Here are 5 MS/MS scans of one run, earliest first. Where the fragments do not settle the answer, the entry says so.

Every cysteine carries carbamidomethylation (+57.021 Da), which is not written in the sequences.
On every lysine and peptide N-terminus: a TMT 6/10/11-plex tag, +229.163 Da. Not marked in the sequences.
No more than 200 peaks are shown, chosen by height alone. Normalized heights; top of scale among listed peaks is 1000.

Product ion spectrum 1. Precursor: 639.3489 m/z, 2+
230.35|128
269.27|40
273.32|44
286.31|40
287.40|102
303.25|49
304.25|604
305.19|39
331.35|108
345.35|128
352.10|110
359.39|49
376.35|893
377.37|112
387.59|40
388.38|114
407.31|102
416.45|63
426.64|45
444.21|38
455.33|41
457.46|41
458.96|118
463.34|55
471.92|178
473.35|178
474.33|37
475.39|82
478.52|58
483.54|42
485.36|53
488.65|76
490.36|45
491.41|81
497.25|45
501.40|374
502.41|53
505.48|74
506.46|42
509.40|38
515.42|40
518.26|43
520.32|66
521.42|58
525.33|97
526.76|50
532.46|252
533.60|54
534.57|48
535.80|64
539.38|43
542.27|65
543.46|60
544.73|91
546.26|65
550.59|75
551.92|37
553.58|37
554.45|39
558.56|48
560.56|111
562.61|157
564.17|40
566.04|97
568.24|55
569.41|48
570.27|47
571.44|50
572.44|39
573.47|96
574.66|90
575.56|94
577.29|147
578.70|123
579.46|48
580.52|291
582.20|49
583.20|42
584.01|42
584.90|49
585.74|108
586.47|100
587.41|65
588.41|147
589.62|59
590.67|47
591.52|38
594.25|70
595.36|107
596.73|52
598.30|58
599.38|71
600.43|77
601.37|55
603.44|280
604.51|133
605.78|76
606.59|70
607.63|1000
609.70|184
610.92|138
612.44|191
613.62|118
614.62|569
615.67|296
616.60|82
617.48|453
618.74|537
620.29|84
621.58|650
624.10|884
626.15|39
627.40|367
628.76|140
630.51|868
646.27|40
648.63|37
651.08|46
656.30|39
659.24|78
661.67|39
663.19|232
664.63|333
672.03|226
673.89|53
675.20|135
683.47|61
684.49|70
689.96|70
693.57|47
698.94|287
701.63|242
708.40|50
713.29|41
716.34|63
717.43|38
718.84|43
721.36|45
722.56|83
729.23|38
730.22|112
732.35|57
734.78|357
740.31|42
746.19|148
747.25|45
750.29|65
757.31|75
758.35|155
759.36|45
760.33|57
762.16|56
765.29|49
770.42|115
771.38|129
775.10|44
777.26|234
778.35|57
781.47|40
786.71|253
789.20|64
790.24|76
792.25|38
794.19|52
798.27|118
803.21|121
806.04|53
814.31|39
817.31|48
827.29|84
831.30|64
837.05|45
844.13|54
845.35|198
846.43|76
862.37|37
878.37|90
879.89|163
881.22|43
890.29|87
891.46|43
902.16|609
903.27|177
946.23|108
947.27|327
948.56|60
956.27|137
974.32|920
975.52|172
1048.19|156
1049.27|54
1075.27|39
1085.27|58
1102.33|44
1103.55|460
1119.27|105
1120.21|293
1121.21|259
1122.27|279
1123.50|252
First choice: TGLLSGSEER (99%)
Formula: C50[13C]4H93N14[15N]O20 | Mass error: +0.5 ppm | Share of listed intensity explained: 20% | Cleavages seen: 8 of 9 | Precursor neutral mass: 1276.683 Da
Assignments: y2 +ER 304.25, y4 +SE 520.32, y5 +G 577.29, y6 +S 664.63, y7 +L 777.26, y9 +GL 947.27, b1 +T 331.35, b2 +G 388.38, b3 +L 501.40, b4 +L 614.62, b5 +S 701.63, b9 1103.55, b5-18 683.47, a1 303.25, a3 473.35, a4 586.47, precursor-18^2+ 630.51, b3 isotope 502.41, b4 isotope 615.67, y7 isotope 778.35

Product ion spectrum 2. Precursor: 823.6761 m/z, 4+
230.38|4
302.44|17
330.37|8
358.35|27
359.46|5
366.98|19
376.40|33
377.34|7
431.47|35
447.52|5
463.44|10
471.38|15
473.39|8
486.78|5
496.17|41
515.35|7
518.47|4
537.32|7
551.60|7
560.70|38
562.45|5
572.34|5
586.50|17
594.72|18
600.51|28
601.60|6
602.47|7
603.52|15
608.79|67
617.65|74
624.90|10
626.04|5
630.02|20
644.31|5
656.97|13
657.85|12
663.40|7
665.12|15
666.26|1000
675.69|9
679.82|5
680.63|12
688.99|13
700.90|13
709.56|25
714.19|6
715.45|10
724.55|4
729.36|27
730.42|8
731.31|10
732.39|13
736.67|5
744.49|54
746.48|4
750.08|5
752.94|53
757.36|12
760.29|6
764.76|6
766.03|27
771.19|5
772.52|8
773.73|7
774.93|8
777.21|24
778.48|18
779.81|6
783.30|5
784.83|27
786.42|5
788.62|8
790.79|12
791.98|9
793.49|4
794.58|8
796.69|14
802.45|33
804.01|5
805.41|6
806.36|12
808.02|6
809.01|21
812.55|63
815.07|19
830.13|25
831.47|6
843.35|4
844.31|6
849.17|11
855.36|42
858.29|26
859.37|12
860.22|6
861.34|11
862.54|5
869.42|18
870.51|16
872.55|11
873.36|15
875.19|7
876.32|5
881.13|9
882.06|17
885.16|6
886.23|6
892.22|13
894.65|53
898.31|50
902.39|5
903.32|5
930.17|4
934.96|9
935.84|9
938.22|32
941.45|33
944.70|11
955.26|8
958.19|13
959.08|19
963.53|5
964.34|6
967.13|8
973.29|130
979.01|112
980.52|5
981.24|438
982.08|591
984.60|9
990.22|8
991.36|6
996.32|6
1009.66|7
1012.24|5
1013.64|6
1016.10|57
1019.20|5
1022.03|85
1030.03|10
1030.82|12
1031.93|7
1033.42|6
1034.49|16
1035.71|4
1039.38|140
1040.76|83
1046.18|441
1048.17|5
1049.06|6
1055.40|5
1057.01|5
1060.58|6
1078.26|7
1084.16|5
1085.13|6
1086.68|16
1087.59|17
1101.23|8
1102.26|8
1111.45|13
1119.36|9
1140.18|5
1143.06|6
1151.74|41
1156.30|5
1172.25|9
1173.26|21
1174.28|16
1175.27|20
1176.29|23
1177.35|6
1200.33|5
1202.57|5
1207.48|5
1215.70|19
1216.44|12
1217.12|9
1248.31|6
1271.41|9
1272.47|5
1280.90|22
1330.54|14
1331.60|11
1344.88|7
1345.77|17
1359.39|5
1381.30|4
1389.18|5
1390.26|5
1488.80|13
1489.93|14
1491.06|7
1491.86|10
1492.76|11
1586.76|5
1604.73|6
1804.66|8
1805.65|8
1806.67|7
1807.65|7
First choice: QLEEEKN[Deamidated]SLQEQQEEEEEARK (95%)
Formula: C129[13C]12H230N33[15N]3O53 | Mass error: +0.9 ppm | Share of listed intensity explained: 41% | Cleavages seen: 15 of 20 | Precursor neutral mass: 3290.675 Da
Assignments: y1 +K 376.40, y5^2+ 431.47, y10^2+ 752.94, y13^2+ +LQE 938.22, y14^2+ +S 981.24, y15^2+ +N[Deamidated] 1039.38, y17^3+ +EK 855.36, y18^3+ +E 898.31, y19^3+ +E 941.45, y20^3+ +L 979.01, b3 +QLE 600.51, b4 +E 729.36, b5 +E 858.29, b7^2+ +KN[Deamidated] 666.26, b8^2+ +S 709.56, b9^2+ +L 766.03, b10^2+ +Q 830.13, b11^2+ +E 894.65, b15^2+ 1151.74, b17^2+ +EE 1280.90, y1 isotope 377.34, b3 isotope 601.60, b4 isotope 730.42, b5 isotope 859.37

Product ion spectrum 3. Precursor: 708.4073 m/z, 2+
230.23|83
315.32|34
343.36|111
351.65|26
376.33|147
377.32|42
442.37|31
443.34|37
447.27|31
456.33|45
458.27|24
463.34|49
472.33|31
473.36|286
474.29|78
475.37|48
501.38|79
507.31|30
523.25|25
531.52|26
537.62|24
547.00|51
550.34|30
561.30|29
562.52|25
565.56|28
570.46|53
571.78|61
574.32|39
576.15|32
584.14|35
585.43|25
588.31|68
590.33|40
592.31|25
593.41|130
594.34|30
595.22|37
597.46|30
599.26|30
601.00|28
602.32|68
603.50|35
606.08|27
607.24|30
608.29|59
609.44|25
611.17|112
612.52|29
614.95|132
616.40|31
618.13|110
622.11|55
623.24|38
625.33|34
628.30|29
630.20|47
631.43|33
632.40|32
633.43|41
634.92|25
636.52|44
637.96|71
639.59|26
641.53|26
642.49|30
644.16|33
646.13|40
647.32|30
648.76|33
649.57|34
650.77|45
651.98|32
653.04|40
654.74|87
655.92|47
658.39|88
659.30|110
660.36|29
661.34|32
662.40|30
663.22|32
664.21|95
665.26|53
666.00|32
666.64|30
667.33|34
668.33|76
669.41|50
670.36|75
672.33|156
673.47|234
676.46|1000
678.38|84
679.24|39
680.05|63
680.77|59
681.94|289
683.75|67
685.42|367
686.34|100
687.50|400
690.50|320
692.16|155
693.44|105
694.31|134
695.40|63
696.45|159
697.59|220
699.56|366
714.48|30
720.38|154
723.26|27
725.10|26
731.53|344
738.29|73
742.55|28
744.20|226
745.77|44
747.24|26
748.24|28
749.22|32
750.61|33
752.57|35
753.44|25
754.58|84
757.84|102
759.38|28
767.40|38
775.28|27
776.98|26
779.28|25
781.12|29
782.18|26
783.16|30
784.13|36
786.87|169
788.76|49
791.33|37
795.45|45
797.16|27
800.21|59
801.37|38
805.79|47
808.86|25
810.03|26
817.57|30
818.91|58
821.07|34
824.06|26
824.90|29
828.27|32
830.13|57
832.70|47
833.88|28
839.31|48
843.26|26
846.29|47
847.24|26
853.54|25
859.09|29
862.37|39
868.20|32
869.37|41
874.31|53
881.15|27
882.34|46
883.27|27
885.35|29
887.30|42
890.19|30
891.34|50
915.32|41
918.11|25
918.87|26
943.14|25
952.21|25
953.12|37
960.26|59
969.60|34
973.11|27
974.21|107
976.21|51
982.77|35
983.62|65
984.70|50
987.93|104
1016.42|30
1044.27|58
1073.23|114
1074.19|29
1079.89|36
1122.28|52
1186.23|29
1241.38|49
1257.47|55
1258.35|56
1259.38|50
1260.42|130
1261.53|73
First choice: IINN[Deamidated]TENLVR (70%)
Precursor neutral mass: 1414.800 Da
Assignments: y4 501.38, y6 +TE 731.53, b1 +I 343.36, b2 +I 456.33, b3 +N 570.46, b4 +N[Deamidated] 685.42, precursor-18^2+ 699.56, b4 isotope 686.34

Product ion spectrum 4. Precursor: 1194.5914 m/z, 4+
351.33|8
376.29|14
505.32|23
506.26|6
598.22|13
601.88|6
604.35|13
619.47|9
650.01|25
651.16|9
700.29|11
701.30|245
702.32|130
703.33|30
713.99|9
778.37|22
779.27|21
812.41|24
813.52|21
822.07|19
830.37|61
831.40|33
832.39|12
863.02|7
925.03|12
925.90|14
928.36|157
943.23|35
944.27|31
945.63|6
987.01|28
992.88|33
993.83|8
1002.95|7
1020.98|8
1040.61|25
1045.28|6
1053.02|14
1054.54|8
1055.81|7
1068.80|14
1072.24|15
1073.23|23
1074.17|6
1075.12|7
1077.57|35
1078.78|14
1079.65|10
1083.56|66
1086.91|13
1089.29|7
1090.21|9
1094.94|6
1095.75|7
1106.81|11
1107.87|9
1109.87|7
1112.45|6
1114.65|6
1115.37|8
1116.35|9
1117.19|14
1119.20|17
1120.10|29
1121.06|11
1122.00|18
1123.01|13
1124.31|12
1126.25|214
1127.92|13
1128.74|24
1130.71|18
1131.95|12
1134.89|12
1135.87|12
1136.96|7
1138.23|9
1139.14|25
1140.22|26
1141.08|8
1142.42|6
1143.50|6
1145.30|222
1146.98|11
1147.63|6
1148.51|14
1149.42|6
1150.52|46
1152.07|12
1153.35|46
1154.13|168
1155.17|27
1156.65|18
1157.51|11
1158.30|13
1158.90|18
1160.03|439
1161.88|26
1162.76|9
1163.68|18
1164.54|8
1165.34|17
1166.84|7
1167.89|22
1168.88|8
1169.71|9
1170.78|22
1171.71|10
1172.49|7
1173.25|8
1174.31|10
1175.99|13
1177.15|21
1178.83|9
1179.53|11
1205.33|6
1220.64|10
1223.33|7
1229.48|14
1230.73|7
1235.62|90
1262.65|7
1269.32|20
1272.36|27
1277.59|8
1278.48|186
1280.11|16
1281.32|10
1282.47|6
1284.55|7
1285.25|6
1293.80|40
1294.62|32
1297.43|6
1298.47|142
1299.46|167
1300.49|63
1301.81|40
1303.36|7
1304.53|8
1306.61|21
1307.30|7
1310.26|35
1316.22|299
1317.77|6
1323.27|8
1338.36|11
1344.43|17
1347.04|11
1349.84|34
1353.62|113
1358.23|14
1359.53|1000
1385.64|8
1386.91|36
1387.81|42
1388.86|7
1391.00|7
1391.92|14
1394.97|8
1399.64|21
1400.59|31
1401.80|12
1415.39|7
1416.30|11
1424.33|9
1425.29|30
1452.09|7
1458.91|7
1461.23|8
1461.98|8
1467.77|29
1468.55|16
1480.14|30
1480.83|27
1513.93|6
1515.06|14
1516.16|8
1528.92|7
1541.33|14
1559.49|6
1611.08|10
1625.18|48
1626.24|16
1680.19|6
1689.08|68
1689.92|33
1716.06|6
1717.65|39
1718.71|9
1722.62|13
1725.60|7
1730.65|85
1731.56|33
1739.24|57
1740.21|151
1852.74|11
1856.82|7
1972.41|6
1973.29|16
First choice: EREVTKGPAESPDEGITTTEGEGECEQTPEELEPVEK via the M+1 peak (95%)
Formula: C192[13C]12H328N47[15N]3O78S | Share of listed intensity explained: 39% | Cleavages seen: 9 of 36 | Precursor neutral mass: 4774.336 Da (M+1 peak)
Assignments: y2 +EK 505.32, y4 +PV 701.30, y5 +E 830.37, y9 1298.47, y10 +T 1399.64, y18^2+ 1160.03, b10^2+ 778.37, b13^2+ +SPD 928.36, b20^2+ 1293.80, b27^3+ 1126.25, y5-18 812.41, y18-18^2+ 1150.52, y22-17^2+ 1359.53, b28-17^2+ 1730.65, y2 isotope 506.26, y4 isotope 702.32, y5 isotope 831.40

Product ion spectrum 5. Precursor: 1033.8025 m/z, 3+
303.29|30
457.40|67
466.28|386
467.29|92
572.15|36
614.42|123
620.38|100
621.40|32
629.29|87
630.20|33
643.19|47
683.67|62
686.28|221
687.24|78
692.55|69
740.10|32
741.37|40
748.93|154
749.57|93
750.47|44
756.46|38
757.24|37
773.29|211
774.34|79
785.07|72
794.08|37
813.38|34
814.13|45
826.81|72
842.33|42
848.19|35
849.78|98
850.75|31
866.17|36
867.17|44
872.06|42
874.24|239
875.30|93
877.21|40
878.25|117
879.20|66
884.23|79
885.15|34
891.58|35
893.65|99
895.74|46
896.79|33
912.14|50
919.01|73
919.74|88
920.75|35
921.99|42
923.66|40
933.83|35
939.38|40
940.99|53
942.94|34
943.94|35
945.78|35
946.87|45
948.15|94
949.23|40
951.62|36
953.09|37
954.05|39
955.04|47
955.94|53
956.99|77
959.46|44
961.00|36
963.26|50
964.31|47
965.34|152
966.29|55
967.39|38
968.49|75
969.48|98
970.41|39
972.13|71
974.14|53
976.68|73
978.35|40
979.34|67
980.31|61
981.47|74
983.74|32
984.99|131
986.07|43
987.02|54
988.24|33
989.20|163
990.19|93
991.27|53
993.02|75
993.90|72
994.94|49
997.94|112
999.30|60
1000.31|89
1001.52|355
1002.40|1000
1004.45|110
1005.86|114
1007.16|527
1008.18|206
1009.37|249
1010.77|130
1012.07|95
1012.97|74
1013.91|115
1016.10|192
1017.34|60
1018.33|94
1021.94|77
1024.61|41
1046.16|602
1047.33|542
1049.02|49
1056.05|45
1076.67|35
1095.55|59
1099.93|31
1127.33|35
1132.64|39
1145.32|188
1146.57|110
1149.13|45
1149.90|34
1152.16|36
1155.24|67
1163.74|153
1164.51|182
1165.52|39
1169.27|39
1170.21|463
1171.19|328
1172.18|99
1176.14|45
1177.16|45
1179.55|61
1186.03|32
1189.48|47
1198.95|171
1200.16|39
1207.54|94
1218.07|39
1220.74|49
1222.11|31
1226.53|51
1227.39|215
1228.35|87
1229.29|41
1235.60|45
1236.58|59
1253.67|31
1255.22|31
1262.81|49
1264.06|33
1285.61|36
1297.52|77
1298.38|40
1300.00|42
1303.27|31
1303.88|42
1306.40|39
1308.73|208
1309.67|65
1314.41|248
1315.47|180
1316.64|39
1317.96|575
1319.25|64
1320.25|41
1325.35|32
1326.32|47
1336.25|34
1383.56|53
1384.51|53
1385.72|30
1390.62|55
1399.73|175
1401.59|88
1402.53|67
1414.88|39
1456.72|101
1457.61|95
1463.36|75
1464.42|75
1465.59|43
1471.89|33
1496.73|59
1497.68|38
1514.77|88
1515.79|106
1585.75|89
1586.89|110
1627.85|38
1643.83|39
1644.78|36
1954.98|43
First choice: QVYEEEYGSSLED[Dehydrated]DVVGDTSGYYQR (35%) or QVYEEEYGSSLEDD[Dehydrated]VVGDTSGYYQR (35%) or QVYEEEYGSSLE[Dehydrated]DDVVGDTSGYYQR (10%)
Precursor neutral mass: 3098.386 Da
Assignments (first sequence): y3 +YQR 466.28, y4 +Y 629.29, y5 +G 686.28, y6 +S 773.29, y7 +T 874.24, y8 +D 989.20, y9 +G 1046.16, y10 +V 1145.32, y15^2+ 849.78, y16^2+ +S 893.65, y18^2+ +GS 965.34, b3 +QVY 620.38, b5 +EE 878.25, b6 +E 1007.16, b7 +Y 1170.21, b9 +GS 1314.41, b10 +S 1401.59, b11 +L 1514.77, b19^2+ 1163.74, b20^2+ +S 1207.54, b22^2+ +GY 1317.96, b16-18^2+ 1018.33, b8 or y11-17 1227.39, y3 isotope 467.29, b3 isotope 621.40, y4 isotope 630.20, y5 isotope 687.24, y6 isotope 774.34, y7 isotope 875.30, b5 isotope 879.20, y8 isotope 990.19, b6 isotope 1008.18, b7 isotope 1171.19, b9 isotope 1315.47, b10 isotope 1402.53

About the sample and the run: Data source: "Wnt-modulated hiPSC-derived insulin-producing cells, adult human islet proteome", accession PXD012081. Source species: Homo sapiens. The sample: run type: fraction series; material: hiPSC-derived pancreatic endocrine cells and adult pancreatic islets (mixed in TMT pool); extract: basic pH reversed-phase peptide fraction. Protein cleavage by trypsin. Acquisition details: instrument Orbitrap Fusion, fragmentation CID. Fragment tolerance: 0.5 m/z.